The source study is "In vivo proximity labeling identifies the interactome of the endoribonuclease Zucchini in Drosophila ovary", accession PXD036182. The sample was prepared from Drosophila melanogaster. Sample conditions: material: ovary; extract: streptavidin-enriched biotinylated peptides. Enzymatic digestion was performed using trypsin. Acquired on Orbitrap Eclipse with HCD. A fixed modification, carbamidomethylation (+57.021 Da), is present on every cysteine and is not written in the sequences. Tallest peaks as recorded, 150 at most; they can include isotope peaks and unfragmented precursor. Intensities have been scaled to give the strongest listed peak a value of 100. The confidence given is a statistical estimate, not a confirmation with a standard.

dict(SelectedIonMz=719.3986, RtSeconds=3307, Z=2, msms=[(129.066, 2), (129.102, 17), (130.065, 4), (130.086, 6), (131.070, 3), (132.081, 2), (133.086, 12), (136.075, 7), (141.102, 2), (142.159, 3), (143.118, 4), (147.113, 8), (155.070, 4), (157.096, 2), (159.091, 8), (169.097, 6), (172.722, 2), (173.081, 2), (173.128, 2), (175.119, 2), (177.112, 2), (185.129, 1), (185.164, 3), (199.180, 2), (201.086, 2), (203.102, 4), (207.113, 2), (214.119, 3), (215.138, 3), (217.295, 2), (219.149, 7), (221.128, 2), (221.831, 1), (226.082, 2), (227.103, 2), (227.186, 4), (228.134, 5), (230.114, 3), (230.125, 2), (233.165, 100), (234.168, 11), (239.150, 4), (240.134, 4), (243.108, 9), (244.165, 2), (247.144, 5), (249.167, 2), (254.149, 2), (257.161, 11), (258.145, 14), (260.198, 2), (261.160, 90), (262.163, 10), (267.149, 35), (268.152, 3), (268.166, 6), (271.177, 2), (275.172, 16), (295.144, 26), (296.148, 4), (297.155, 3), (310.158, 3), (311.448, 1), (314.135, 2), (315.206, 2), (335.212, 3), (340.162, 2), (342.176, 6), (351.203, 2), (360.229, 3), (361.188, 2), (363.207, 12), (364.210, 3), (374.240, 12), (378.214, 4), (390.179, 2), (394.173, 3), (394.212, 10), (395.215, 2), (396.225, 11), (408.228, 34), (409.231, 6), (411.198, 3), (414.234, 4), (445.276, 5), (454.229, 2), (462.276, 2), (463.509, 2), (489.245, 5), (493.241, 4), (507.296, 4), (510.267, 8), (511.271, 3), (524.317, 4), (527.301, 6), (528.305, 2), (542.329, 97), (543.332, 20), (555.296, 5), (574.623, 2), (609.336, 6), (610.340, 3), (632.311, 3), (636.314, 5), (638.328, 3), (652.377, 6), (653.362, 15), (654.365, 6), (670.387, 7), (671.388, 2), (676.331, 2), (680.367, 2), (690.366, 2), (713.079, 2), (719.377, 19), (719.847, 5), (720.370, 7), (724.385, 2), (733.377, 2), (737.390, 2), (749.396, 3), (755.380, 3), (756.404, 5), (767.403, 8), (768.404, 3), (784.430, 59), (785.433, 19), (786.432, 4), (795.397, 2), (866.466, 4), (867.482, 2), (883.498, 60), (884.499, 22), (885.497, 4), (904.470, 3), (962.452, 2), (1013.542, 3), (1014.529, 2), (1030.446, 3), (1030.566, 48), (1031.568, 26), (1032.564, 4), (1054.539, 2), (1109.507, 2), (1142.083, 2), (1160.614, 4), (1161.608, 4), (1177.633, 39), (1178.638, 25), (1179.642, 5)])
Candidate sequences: {"FLFFVNQPAVQK": "99%"}
Mods: none
Molecular formula: C71H104N16O16
Mass error: +0.7 ppm
Explained intensity: 78%
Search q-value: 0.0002
Protein match: Enoyl-CoA delta isomerase 1, mitochondrial (Dmel\CG4598, Q9VL68)
Protein positions: 254-265
Neutral mass: 1436.783 Da
Annotated peaks: 147.113 [y1], 275.172 [y2], 374.240 [y3], 445.276 [y4], 542.329 [y5], 670.387 [y6], 784.430 [y7], 883.498 [y8], 1030.566 [y9], 1177.633 [y10], 261.160 [b2], 408.228 [b3], 555.296 [b4], 129.102 [y1-H2O], 130.086 [y1-NH3], 257.161 [y2-H2O], 258.145 [y2-NH3], 653.362 [y6-NH3], 767.403 [y7-NH3], 866.466 [y8-NH3], 1013.542 [y9-NH3], 1160.614 [y10-NH3], 233.165 [a2], 527.301 [a4], 141.102 [int(PA-CO)], 169.097 [int(PA)], 214.119 [int(VN)], 219.149 [int(FV-CO)], 228.134 [int(VQ)], 243.108 [int(NQ)], 247.144 [int(FV)], 267.149 [int(FF-CO)], 268.166 [int(PAV)], 295.144 [int(FF)], 297.155 [int(QPA)], 340.162 [int(NQP)], 342.176 [int(VNQ)], 361.188 [int(FVN)], 394.212 [int(FFV)], 396.225 [int(QPAV)], 411.198 [int(NQPA)], 489.245 [int(FVNQ)], 507.296 [int(LFFV)], 234.168 [a2 M+1], 262.163 [b2 M+1], 268.152 [int(FF-CO) M+1], 296.148 [int(FF) M+1], 395.215 [int(FFV) M+1], 409.231 [b3 M+1], 528.305 [a4 M+1], 543.332 [y5 M+1], 654.365 [y6-NH3 M+1], 671.388 [y6 M+1], 768.404 [y7-NH3 M+1], 785.433 [y7 M+1], 786.432 [y7 M+2], 884.499 [y8 M+1], 885.497 [y8 M+2], 1031.568 [y9 M+1], 1032.564 [y9 M+2], 1161.608 [y10-NH3 M+1], 1178.638 [y10 M+1], 1179.642 [y10 M+2]